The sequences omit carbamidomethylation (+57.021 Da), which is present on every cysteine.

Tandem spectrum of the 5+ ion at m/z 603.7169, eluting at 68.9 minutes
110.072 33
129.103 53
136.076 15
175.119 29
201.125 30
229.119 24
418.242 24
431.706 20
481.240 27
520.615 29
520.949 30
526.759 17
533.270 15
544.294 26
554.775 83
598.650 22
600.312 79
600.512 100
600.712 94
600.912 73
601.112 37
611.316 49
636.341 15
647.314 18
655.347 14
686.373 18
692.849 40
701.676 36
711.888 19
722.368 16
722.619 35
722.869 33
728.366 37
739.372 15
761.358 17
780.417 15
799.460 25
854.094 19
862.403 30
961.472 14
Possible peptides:
1. KDLVETLLHEMIHAYLFVTNNDKDR, 0.99
Modified residues: none
Precursor mass error: +5.0 ppm
Bonds covered: 16 of 24
Source protein: DNA-dependent metalloprotease SPRTN (SPRTN, Q9H040)
Protein positions: 103-127
Peak assignments: 600.512 = parent-NH3 5+ isotope | 600.712 = parent-NH3 5+ 2nd isotope | 554.775 = y9 2+ | 600.312 = parent-NH3 5+ | 600.912 = parent-NH3 5+ 3rd isotope | 611.316 = y10 2+ | 692.849 = y11 2+ | 728.366 = y12 2+ | 701.676 = y17 3+ | 110.072 = imm(H) | 862.403 = y7 | 201.125 = int(VT) | 520.949 = b13 3+ isotope | 175.119 = y1 | 520.615 = b13 3+ | 481.240 = y8 2+ | 544.294 = b14 3+ | 799.460 = b7 | 418.242 = y3 | 229.119 = int(DL) | 598.650 = b15 3+ | 431.706 = y7 2+ | 711.888 = b12 2+ | 686.373 = b6 | 647.314 = y5 | 761.358 = y6 | 636.341 = b16 3+ | 780.417 = b13 2+ | 136.076 = imm(Y) | 739.372 = y18 3+ | 533.270 = y4 | 655.347 = b11 2+ | 961.472 = y8

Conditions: This one is from Homo sapiens. The protein sample was treated with trypsin for digestion. Fragmentation was done with HCD.